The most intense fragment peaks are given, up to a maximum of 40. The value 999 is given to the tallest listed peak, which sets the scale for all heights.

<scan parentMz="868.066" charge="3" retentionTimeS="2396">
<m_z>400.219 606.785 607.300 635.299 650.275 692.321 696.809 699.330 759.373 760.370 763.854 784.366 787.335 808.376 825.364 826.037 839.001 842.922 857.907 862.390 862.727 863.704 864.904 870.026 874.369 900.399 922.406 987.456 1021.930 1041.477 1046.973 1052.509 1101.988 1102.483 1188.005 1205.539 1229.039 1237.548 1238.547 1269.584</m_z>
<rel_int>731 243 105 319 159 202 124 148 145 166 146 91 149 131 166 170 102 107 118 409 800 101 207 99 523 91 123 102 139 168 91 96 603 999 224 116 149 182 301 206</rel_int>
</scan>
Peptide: unidentified

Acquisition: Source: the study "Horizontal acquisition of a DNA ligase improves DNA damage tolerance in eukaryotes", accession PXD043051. The biological material was derived from Adineta vaga. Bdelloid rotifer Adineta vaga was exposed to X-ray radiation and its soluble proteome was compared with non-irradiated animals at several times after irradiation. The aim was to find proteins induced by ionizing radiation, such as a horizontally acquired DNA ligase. Sample conditions: material: whole animal soluble protein extract. Proteolysis was carried out with trypsin. Instrument for these spectra: timsTOF Pro.